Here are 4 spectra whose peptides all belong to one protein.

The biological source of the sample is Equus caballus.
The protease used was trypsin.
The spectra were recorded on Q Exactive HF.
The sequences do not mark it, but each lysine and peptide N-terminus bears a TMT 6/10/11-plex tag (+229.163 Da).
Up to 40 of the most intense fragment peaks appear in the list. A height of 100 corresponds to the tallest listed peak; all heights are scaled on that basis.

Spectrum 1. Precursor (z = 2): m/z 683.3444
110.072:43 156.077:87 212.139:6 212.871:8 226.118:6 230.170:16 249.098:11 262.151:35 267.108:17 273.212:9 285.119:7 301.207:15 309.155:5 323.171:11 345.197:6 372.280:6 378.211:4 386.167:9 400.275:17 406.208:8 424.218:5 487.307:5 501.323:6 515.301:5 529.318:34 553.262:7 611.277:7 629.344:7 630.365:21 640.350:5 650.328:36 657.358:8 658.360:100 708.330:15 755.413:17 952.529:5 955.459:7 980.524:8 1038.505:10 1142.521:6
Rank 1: AVEEPPQTEH
Estimated probability: 99%
What each peak is:
658.36,b4
156.08,y1
110.07,immonium H
529.32,b3
630.37,a4
755.41,b5
400.28,b2
267.11,y2-H2O
230.17,cleaved tag
301.21,b1
708.33,y6
323.17,int PPQ
386.17,y3
273.21,a1
980.52,b7
285.12,y2
553.26,int PPQTE
611.28,y5
226.12,int PQ
501.32,a3
372.28,a2
424.22,int PPQT
640.35,b4-H2O
952.53,a7

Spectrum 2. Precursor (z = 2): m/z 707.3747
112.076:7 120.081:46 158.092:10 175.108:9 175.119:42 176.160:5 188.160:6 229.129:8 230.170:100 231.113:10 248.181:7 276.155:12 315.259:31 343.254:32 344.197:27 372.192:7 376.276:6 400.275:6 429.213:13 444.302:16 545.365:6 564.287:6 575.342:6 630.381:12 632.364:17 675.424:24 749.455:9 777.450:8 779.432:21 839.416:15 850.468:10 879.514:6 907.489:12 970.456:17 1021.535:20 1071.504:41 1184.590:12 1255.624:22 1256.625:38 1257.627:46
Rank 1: ITMGFAGNFAR
Estimated probability: 99%
What each peak is:
230.17,cleaved tag
120.08,immonium F
175.12,y1
1071.50,y10
343.25,b1
315.26,a1
779.43,b5
1021.54,b8
632.36,b4
970.46,y9
444.30,b2
839.42,y8
907.49,b7
158.09,y1-NH3
850.47,b6
229.13,y2-NH3
564.29,y5
575.34,b3

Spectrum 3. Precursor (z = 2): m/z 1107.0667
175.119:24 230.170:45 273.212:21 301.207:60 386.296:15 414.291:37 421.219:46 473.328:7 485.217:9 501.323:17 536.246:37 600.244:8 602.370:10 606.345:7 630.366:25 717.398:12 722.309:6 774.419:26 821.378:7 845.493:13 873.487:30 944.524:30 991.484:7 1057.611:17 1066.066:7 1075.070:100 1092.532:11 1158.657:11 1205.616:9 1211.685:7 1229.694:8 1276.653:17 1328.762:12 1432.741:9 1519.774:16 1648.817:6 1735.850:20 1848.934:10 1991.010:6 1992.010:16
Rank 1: AISESGVALTAVVADDYM[Oxidation]R
Estimated probability: 99%
What each peak is:
1075.07,parent-CH4SO(2+)
301.21,b1
421.22,y3-CH4SO
230.17,cleaved tag
536.25,y4-CH4SO
414.29,b2
873.49,b7
944.52,b8
774.42,b6
630.37,b4
175.12,y1
273.21,a1
1735.85,y17-CH4SO
501.32,b3
1057.61,b9
1276.65,y12-CH4SO
1519.77,y15-CH4SO
386.30,a2
845.49,a7
717.40,b5
1328.76,b12
1092.53,y10-CH4SO
1158.66,b10
1848.93,y18-CH4SO
602.37,a4
1205.62,y11-CH4SO
1432.74,y14-CH4SO
485.22,y3
600.24,y4
1229.69,b11
821.38,y7-CH4SO
991.48,y9-CH4SO
1211.69,b11-H2O
473.33,a3
1648.82,y16-CH4SO
722.31,y6-CH4SO

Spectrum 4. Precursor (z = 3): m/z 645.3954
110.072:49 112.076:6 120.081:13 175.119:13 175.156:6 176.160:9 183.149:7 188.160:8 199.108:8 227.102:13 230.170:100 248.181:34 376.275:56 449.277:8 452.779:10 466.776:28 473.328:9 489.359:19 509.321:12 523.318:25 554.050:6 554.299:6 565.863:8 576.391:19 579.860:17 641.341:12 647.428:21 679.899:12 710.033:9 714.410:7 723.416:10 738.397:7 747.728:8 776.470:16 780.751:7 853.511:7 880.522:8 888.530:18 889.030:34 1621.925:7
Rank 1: SEKELLEASLK
Estimated probability: 99%
What each peak is:
230.17,cleaved tag
376.28,y1
466.78,b4(2+)
523.32,b5(2+)
647.43,y4
576.39,y3
489.36,y2
579.86,b6(2+)
776.47,y5
679.90,b8(2+)
723.42,b9(2+)
714.41,b9-H2O(2+)

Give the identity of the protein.
Carboxylic ester hydrolase (LOC100050685, A0A9L0SFT5).

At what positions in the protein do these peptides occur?
AISESGVALTAVVADDYMR (244-262), SEKELLEASLK (290-300), ITMGFAGNFAR (481-491), AVEEPPQTEH (541-550).

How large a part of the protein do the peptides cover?
51/550 residues (9%).